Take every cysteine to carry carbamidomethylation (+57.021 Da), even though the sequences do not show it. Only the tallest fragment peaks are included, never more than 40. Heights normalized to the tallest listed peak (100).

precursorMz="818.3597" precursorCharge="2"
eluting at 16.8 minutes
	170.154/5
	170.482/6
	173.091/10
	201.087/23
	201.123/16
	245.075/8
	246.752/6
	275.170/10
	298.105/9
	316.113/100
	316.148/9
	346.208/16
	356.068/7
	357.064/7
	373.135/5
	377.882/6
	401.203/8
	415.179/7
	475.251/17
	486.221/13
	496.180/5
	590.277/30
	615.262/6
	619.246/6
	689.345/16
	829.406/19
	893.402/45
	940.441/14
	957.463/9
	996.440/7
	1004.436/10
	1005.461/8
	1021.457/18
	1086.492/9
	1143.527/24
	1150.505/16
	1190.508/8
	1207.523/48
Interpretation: AEDLGEQGM[Oxidation]VDEAQK
Confidence: very high, 99%
Runners-up: none found
Mods: oxidation on M9
Molecular formula: C65H106N18O29S
Intensity explained: 79%
Backbone bonds with an ion: 11 of 14
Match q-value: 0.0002
Measured neutral mass: 1634.705 Da
Explained peaks: a_2+ at 173.091, b_2+ at 201.087, internal-ED at 245.075, y_2+ at 275.170, b_3-H2O+ at 298.105, b_3+ at 316.113, y_3+ at 346.208, internal-EDLG at 415.179, y_4+ at 475.251, b_5+ at 486.221, y_5+ at 590.277, b_6+ at 615.262, y_6+ at 689.345, y_8-CH4SO+ at 829.406, y_8+ at 893.402, y_9-CH4SO+ at 957.463, y_9-NH3+ at 1004.436, y_9+ at 1021.457, y_11-CH4SO+ at 1143.527, y_10+ at 1150.505, y_11-NH3+ at 1190.508, y_11+ at 1207.523

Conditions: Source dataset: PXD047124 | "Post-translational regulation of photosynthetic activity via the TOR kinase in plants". The biological material was derived from Nicotiana benthamiana. Sample details: material: leaf; treatment: AZD-8055 (TOR inhibitor); dose: 10 µM. Digest: trypsin. The instrument was Q Exactive, and the fragmentation method was HCD.